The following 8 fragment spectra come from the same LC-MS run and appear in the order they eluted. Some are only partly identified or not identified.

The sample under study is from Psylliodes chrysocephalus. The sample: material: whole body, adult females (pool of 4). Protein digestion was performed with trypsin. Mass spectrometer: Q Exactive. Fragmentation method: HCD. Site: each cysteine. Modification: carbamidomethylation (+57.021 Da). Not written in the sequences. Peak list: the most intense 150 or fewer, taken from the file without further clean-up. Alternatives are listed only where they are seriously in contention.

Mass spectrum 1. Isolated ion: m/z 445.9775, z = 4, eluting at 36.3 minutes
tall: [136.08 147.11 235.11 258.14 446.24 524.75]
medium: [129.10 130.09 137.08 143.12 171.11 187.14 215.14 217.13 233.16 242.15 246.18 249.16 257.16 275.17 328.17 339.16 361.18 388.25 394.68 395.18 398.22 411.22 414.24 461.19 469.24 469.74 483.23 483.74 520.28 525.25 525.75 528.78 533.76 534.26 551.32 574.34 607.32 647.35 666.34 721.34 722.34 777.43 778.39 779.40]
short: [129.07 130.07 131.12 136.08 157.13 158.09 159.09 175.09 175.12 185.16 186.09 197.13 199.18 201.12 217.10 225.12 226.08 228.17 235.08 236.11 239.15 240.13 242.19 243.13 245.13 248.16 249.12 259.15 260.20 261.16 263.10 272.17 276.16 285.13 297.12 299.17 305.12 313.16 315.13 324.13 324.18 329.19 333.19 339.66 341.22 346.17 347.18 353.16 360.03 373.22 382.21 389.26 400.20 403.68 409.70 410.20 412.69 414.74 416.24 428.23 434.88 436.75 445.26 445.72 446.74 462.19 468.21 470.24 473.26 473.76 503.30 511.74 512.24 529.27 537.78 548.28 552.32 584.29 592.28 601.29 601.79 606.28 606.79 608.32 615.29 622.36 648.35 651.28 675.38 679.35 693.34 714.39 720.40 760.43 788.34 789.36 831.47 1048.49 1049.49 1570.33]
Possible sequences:
1. IFHADHPFTYYIQK via the M+1 peak [high]
Peaks accounted for: y1 = 147.11, y2 = 275.17, y3 = 388.25, y4 = 551.32, y4++ = 276.16, b2 = 261.16, b3 = 398.22, b5 = 584.29, b6 = 721.34, b7++ = 409.70, b8++ = 483.23, b9++ = 533.76, b10++ = 615.29, y1-H2O = 129.10, y1-NH3 = 130.09, y2-H2O = 257.16, y2-NH3 = 258.14, b9-H2O = 1048.49, b9-H2O++ = 524.75, b10-H2O++ = 606.28, a2 = 233.16, a6 = 693.34, precursor++++ = 445.72, int PFT-H2O = 328.17, int PFT = 346.17, int HADH = 461.19, Y immonium = 136.08, Y immonium isotope = 137.08, y2-NH3 isotope = 259.15, y3 isotope = 389.26, b7++ isotope = 410.20, int HADH isotope = 462.19, b8++ isotope = 483.74, b9-H2O++ isotope = 525.25, b9-H2O++ 2nd isotope = 525.75, b9++ isotope = 534.26, y4 isotope = 552.32, b10-H2O++ isotope = 606.79, b6 isotope = 722.34, b9-H2O isotope = 1049.49

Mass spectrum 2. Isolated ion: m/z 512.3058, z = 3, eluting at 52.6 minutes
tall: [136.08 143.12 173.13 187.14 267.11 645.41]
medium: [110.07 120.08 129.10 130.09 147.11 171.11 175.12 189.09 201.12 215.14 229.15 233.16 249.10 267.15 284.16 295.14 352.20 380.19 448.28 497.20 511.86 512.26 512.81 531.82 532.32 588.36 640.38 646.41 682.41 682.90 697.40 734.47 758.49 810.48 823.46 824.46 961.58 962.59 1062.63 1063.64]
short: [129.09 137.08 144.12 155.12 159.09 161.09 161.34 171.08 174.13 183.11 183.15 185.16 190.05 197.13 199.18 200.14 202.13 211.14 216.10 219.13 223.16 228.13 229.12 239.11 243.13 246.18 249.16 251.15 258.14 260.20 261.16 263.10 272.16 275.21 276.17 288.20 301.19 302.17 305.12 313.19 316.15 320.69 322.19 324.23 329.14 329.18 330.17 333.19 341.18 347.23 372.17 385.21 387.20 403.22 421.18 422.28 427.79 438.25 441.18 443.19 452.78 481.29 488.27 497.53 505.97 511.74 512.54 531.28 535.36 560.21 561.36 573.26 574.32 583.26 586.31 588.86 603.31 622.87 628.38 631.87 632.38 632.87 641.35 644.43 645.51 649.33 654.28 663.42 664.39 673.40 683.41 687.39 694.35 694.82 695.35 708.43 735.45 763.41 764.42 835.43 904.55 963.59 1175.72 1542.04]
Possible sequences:
1. AVTSLTGGIAQLFKK via the M+1 peak [high]
Peaks accounted for: y1 = 147.11, y2 = 275.21, y3 = 422.28, y4 = 535.36, y5 = 663.42, y8++ = 452.78, y9 = 961.58, y9++ = 481.29, y10 = 1062.63, y10++ = 531.82, y11 = 1175.72, y11++ = 588.36, y12++ = 631.87, b2 = 171.11, b3 = 272.16, y1-H2O = 129.10, y1-NH3 = 130.09, y12-H2O++ = 622.87, y13-H2O++ = 673.40, b4-H2O = 341.18, a2 = 143.12, precursor-H2O+++ = 505.97, int TGG = 216.10, int GGI = 228.13, int TSL-H2O = 284.16, int TSL = 302.17, int IAQ = 313.19, int LTGG = 329.18, int TSLT = 403.22, F immonium = 120.08, a2 isotope = 144.12, y10++ isotope = 532.32, y11++ isotope = 588.86, y12++ isotope = 632.38, y9 isotope = 962.59, y9 2nd isotope = 963.59, y10 isotope = 1063.64

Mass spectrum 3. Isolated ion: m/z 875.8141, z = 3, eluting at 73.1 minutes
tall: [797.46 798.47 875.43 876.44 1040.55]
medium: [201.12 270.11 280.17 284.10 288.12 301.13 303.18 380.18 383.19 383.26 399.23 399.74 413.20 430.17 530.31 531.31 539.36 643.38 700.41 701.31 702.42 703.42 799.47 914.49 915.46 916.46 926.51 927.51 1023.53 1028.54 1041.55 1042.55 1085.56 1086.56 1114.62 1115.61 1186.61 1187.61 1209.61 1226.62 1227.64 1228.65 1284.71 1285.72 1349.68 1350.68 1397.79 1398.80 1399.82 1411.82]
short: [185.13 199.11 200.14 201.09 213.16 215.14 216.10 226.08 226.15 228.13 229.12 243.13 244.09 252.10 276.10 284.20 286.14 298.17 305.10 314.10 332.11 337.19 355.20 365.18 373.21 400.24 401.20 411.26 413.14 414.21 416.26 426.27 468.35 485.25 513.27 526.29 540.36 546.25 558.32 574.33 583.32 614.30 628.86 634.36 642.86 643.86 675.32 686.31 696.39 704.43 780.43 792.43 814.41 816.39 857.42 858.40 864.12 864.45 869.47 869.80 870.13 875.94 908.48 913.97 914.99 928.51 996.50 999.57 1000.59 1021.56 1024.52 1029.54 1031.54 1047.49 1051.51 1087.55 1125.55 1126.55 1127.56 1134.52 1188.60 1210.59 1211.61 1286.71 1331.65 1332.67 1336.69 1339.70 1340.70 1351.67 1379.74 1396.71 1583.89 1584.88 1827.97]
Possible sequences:
1. KPTVLYPSIDLGLWNEPGINIQR via the M+2 peak [high]
Peaks accounted for: y2 = 303.18, y3 = 416.26, y4 = 530.31, y5 = 643.38, y6 = 700.41, y7 = 797.46, y7++ = 399.23, y8 = 926.51, y9 = 1040.55, y10 = 1226.62, y11 = 1339.70, y12 = 1396.71, y15++ = 869.47, b2 = 226.15, b4 = 426.27, b5 = 539.36, b6 = 702.42, b9 = 999.57, b10 = 1114.62, b12 = 1284.71, b12++ = 642.86, b13 = 1397.79, b14 = 1583.89, b14++ = 792.43, b16++ = 913.97, y4-NH3 = 513.27, y7-NH3 = 780.43, y8-H2O = 908.48, y9-NH3 = 1023.53, y10-NH3 = 1209.61, b12-NH3++ = 634.36, int PT = 199.11, int IN-CO = 200.14, int TV = 201.12, int VL = 213.16, int NE-CO = 216.10, int NE-H2O = 226.08, int IN = 228.13, int ID = 229.12, int NE = 244.09, int PTV-H2O = 280.17, int LGL = 284.20, int PTV = 298.17, int WN = 301.13, int PTVL = 411.26, int PSID = 413.20, int WNE = 430.17, int PSIDL = 526.29, int PTVLY = 574.33, y7++ isotope = 399.74, y7++ 2nd isotope = 400.24, int PSID isotope = 414.21, y4 isotope = 531.31, b5 isotope = 540.36, b6 isotope = 703.42, y7 isotope = 798.47, y7 2nd isotope = 799.47, y8 isotope = 927.51, y8 2nd isotope = 928.51, b9 isotope = 1000.59, y9 isotope = 1041.55, b12 isotope = 1285.72, y11 isotope = 1340.70, b13 isotope = 1398.80, b13 2nd isotope = 1399.82, b14 isotope = 1584.88

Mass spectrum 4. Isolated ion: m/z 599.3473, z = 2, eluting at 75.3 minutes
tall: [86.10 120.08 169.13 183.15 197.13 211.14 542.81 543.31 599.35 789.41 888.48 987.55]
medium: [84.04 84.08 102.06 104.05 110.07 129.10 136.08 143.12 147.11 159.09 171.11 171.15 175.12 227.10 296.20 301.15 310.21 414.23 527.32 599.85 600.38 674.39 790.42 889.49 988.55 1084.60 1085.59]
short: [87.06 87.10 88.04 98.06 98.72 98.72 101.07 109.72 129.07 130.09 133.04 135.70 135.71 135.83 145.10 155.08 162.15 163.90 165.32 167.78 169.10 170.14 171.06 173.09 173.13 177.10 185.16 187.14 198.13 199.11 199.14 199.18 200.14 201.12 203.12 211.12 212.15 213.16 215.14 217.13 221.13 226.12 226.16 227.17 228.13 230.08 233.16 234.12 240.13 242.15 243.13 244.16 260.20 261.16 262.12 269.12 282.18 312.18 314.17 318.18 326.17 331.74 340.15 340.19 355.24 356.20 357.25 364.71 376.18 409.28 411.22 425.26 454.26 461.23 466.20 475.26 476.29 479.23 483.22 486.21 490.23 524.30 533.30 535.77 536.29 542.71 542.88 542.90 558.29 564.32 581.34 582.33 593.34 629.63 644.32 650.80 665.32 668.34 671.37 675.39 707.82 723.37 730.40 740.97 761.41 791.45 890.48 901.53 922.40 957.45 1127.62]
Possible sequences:
1. LPVVDFILN[Ammonia-loss]GK [medium]
Peaks accounted for: y1 = 147.11, y3 = 301.15, y4 = 414.23, y5 = 527.32, y6 = 674.39, y7 = 789.41, y8 = 888.48, y9 = 987.55, y10 = 1084.60, y10++ = 542.81, b2 = 211.14, b3 = 310.21, b4 = 409.28, b5 = 524.30, b6 = 671.37, y1-H2O = 129.10, y1-NH3 = 130.09, a2 = 183.15, precursor++ = 599.35, int PV-CO = 169.13, int VV-CO = 171.15, int PV = 197.13, int VV = 199.14, int IL-CO = 199.18, int IL = 227.17, int FI-CO = 233.16, int FI = 261.16, int PVV = 296.20, int VVD = 314.17, int DFI = 376.18, int PVVD = 411.22, int VDFI = 475.26, int PVVDF = 558.29, K-NH3 immonium = 84.08, L/I immonium = 86.10, D immonium = 88.04, F immonium = 120.08, L/I immonium isotope = 87.10, int PV-CO isotope = 170.14, int PV isotope = 198.13, b2 isotope = 212.15, y10++ isotope = 543.31, precursor++ isotope = 599.85, y6 isotope = 675.39, y7 isotope = 790.42, y8 isotope = 889.49, y9 isotope = 988.55

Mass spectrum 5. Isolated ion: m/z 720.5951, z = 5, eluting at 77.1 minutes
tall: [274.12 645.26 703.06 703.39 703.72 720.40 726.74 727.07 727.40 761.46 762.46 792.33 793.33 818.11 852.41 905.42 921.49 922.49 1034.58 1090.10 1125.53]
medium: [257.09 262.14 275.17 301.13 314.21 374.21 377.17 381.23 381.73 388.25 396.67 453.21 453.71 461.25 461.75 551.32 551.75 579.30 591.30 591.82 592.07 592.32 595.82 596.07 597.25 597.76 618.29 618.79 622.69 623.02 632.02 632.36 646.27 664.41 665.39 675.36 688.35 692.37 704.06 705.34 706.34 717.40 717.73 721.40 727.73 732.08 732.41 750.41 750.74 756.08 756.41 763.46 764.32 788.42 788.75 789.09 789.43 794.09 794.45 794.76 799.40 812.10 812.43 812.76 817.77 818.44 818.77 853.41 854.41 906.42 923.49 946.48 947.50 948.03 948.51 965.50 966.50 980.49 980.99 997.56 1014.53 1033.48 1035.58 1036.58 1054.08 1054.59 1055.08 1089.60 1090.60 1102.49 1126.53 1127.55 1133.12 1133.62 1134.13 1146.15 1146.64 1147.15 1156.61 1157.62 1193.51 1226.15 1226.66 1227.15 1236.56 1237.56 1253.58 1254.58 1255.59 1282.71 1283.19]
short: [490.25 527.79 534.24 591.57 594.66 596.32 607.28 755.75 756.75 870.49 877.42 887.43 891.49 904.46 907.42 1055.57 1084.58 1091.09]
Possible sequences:
1. WSPNDVLLHTLPLHHVHGIVN[Deamidated]ALLCPLYIGAK [low]
2. WSPN[Deamidated]DVLLHTLPLHHVHGIVNALLCPLYIGAK [very low]
3. WSPNDVLLHTLPLHHVHGIVNALLCPLYIGAK via the M+1 peak [very low]
Peaks accounted for, assuming the first: y3 = 275.17, y4 = 388.25, y5 = 551.32, y6 = 664.41, y7 = 761.46, y7++ = 381.23, y8 = 921.49, y8++ = 461.25, y9 = 1034.58, y16++ = 870.49, b2 = 274.12, b20+++ = 756.08, b22++ = 1226.66, b23++ = 1283.19, y8-NH3 = 904.46, int PLY = 374.21, int CPLY = 534.24, y7++ isotope = 381.73, y8++ isotope = 461.75, b20+++ isotope = 756.41, b20+++ 2nd isotope = 756.75, y7 isotope = 762.46, y7 2nd isotope = 763.46, y8 isotope = 922.49, y8 2nd isotope = 923.49, y9 isotope = 1035.58, y9 2nd isotope = 1036.58, b22++ isotope = 1227.15

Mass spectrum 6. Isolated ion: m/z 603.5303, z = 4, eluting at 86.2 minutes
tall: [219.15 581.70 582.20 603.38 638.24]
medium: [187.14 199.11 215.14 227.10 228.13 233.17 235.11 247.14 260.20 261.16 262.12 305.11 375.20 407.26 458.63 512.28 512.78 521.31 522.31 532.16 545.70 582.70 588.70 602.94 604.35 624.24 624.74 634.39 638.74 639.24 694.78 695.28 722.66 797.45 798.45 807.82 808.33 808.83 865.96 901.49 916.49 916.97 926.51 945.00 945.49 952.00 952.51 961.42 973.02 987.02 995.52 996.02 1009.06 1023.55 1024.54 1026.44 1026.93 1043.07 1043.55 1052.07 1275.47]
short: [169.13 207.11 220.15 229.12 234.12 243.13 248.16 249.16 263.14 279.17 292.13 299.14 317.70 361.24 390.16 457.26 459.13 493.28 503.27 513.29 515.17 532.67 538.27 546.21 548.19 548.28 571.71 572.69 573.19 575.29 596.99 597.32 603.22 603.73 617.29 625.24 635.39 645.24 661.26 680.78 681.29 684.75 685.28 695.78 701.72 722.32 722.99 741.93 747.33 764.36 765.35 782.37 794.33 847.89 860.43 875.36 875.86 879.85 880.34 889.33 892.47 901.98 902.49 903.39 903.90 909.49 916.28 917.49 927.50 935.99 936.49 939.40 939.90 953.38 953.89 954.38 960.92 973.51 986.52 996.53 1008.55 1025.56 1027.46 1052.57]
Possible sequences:
1. VFIMDNCEDLIPEYLNFIK, carrying a calcium ion in place of two protons (+37.947 Da) at an undetermined site [fairly high]
Peaks accounted for: y2 = 260.20, y3 = 407.26, y4 = 521.31, y4++ = 261.16, y5 = 634.39, y5++ = 317.70, y6 = 797.45, y7 = 926.51, y8 = 1023.55, y8++ = 512.28, y15++ = 960.92, y16++ = 1026.44, b2 = 247.14, b10 = 1275.47, y8-H2O++ = 503.27, a2 = 219.15, int LNF = 375.20, int YLNF = 538.27, int PEYLN = 617.29, int PEYLNF = 764.36, a2 isotope = 220.15, y8++ isotope = 512.78, y8++ 2nd isotope = 513.29, y4 isotope = 522.31, y6 isotope = 798.45

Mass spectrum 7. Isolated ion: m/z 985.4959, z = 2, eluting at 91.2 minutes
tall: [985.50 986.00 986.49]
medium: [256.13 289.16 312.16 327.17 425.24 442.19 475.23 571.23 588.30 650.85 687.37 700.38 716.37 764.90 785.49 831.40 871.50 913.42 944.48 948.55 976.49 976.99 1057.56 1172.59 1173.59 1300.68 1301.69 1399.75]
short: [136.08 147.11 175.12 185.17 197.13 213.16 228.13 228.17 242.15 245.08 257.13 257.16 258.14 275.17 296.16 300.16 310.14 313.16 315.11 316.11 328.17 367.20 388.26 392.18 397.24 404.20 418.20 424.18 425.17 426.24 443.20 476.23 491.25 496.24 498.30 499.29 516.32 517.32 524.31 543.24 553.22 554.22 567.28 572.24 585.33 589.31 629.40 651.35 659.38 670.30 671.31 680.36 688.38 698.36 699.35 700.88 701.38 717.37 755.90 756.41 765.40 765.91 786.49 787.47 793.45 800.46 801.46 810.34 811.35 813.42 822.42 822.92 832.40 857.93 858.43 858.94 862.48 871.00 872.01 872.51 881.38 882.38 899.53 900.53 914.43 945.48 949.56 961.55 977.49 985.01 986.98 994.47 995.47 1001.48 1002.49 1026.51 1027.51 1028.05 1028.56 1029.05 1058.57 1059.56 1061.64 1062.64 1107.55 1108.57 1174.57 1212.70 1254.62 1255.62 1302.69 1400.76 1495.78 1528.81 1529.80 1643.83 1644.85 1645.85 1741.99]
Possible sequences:
1. [Formyl]-NLADEVKDLLDQIGEGGR [medium]
Peaks accounted for: y1 = 175.12, y3 = 289.16, y4 = 418.20, y5 = 475.23, y6 = 588.30, y7 = 716.37, y8 = 831.40, y9 = 944.48, y10 = 1057.56, y11 = 1172.59, y12 = 1300.68, y12++ = 650.85, y13 = 1399.75, y13++ = 700.38, y14++ = 764.90, y15 = 1643.83, y15++ = 822.42, y16++ = 857.93, b2 = 256.13, b3 = 327.17, b4 = 442.19, b5 = 571.23, b6 = 670.30, b8 = 913.42, b9 = 1026.51, b11 = 1254.62, b13 = 1495.78, y7-H2O = 698.36, y7-NH3 = 699.35, y14-H2O++ = 755.90, b3-NH3 = 310.14, b4-H2O = 424.18, b5-H2O = 553.22, a2 = 228.13, a5 = 543.24, precursor-H2O++ = 976.49, precursor++ = 985.50, int VK = 228.17, int QI = 242.15, int DE = 245.08, int LAD = 300.16, int ADE = 316.11, b2 isotope = 257.13, b3 isotope = 328.17, b4 isotope = 443.20, y5 isotope = 476.23, b5 isotope = 572.24, y6 isotope = 589.31, y12++ isotope = 651.35, y13++ isotope = 700.88, y13++ 2nd isotope = 701.38, y7 isotope = 717.37, y14++ isotope = 765.40, y14++ 2nd isotope = 765.91, y15++ isotope = 822.92, y8 isotope = 832.40, y16++ isotope = 858.43, y16++ 2nd isotope = 858.94, b8 isotope = 914.43, y9 isotope = 945.48, precursor-H2O++ isotope = 976.99, precursor-H2O++ 2nd isotope = 977.49, precursor++ isotope = 986.00, precursor++ 2nd isotope = 986.49, b9 isotope = 1027.51, y10 isotope = 1058.57, y10 2nd isotope = 1059.56, y11 isotope = 1173.59, b11 isotope = 1255.62, y12 isotope = 1301.69, y12 2nd isotope = 1302.69, y13 isotope = 1400.76

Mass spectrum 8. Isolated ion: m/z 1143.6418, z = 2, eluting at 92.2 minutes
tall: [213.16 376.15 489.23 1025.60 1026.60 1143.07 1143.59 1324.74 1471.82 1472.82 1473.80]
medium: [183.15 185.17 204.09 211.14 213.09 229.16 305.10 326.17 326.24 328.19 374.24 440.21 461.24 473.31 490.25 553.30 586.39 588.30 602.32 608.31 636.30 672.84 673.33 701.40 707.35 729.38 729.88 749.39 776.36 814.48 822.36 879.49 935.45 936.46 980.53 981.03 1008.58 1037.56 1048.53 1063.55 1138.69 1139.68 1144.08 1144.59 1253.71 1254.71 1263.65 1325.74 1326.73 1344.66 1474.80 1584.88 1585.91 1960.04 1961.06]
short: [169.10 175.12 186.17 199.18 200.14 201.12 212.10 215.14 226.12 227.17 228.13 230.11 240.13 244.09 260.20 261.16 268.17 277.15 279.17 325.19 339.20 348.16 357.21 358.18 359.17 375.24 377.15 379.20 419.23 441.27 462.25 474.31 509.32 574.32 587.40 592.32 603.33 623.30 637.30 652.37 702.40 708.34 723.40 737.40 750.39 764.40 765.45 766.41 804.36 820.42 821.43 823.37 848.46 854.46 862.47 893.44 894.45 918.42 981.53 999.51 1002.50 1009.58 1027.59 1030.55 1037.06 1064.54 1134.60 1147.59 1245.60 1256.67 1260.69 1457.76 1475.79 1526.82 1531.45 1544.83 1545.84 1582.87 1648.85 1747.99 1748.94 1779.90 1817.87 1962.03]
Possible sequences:
1. LVLPDYLFADLPNLDIVNLK via the M+1 peak [high]
Peaks accounted for: y2 = 260.20, y3 = 374.24, y4 = 473.31, y5 = 586.39, y9 = 1025.60, y10 = 1138.69, y11 = 1253.71, y12 = 1324.74, y13 = 1471.82, y15 = 1747.99, y17 = 1960.04, y17++ = 980.53, y18++ = 1037.06, b2 = 213.16, b3 = 326.24, b6 = 701.40, b7 = 814.48, b10 = 1147.59, b11 = 1260.69, b14 = 1584.88, y3-NH3 = 357.21, y9-NH3 = 1008.58, a2 = 185.17, int LP-CO = 183.15, int NL-CO = 200.14, int LP = 211.14, int PN = 212.10, int PD = 213.09, int NL = 228.13, int YL = 277.15, int LPN = 325.19, int LPD = 326.17, int DIV = 328.19, int PDY = 376.15, int DLPN = 440.21, int LDIV = 441.27, int LPDY = 489.23, int PNLDI = 553.30, int PNLDIV = 652.37, a2 isotope = 186.17, y3 isotope = 375.24, int PDY isotope = 377.15, y4 isotope = 474.31, b6 isotope = 702.40, y17++ isotope = 981.03, y17++ 2nd isotope = 981.53, y9-NH3 isotope = 1009.58, y9 isotope = 1026.60, y18++ isotope = 1037.56, y10 isotope = 1139.68, y11 isotope = 1254.71, y12 isotope = 1325.74, y12 2nd isotope = 1326.73, y13 isotope = 1472.82, y17 isotope = 1961.06